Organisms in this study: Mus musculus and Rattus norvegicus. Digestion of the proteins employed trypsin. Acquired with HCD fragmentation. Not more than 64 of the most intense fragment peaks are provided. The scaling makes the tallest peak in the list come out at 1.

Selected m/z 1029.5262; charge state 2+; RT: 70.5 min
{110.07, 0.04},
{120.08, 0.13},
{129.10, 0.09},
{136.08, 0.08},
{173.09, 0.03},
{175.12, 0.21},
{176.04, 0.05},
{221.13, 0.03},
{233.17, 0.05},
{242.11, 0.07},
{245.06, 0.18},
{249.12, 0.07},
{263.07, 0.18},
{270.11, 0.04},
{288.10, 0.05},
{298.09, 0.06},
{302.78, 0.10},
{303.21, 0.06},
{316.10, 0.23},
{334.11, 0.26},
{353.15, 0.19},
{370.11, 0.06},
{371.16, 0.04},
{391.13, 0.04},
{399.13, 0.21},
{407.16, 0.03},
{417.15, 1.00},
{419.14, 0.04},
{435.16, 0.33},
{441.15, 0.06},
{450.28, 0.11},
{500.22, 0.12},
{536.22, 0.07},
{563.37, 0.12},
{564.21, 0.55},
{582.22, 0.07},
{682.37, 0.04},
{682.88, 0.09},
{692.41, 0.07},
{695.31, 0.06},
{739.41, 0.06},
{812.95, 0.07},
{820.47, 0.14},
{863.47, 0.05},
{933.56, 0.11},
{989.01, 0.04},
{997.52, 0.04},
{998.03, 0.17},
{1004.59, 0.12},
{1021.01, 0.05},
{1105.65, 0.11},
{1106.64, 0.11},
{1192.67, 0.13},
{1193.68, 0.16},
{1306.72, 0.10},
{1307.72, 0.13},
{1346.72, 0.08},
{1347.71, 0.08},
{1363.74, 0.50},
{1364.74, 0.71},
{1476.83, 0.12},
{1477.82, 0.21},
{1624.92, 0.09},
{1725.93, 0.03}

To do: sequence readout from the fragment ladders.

Precursor record: m/z 1029.5262 | charge 2+ | neutral mass 2057.038 Da.

Starting from water plus a proton (19.018), the y series reads from the C-terminus:
y1 175.12: +156.10 = R
y2 303.21: +128.09 = K
y3 450.28: +147.07 = F
y4 563.37: +113.09 = L/I
y5 692.41: +129.04 = E
y6 820.47: +128.06 = Q
y7 933.56: +113.09 = L/I
y8 1004.59: +71.03 = A
y10 1192.67: +188.08 = maybe G + M, or S + T; order not shown
y11 1306.72: +114.05 = N
y12 1363.74: +57.02 = G
y13 1476.83: +113.09 = L/I
Final y -> MH+: 581.22 = a stretch that the mass alone does not identify

b fragments, read from the N-terminus, starting with one proton (1.007):
b1 176.04: +175.03 = M(+15.99) with the terminal +27.99
b2 263.07: +87.03 = S
b3 334.11: +71.04 = A
b4 435.16: +101.05 = T
b5 582.22: +147.06 = F
b6 695.31: +113.09 = L/I

Sequence with mass gaps: [Formyl]-M[Oxidation]SATFLGN{188.08}ALQELFKR. Read L as L or I.

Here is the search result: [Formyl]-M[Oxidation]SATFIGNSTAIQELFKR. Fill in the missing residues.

ST weighs 188.080, for the gap of 188.08.
The whole peptide comes to 2057.025 Da, against 2057.038 measured.

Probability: 90%
Peak identities: 417.15 [b4-H2O]; 1364.74 [y12 M+1]; 564.21 [b5-H2O]; 1363.74 [y12]; 435.16 [b4]; 334.11 [b3]; 316.10 [b3-H2O]; 1477.82 [y13 M+1]; 175.12 [y1]; 245.06 [b2-H2O]; 263.07 [b2]; 1193.68 [y10 M+1]; 820.47 [y6]; 1192.67 [y10]; 120.08 [Imm-F]; 1307.72 [y11 M+1]; 1476.83 [y13]; 563.37 [y4]; 1004.59 [y8]; 933.56 [y7]; 450.28 [y3]; 1306.72 [y11]; 1346.72 [y12-NH3]; 582.22 [b5]; 692.41 [y5]; 249.12 [internal TF]; 303.21 [y2]; 695.31 [b6]; 1021.01 [precursor-NH3++]; 176.04 [b1]; 371.16 [b4-CH4SO]; 997.52 [precursor-CH4SO++]; 270.11 [b3-CH4SO]; 682.37 [y12++]; 407.16 [a4]; 221.13 [internal TF-CO]; 173.09 [internal AT]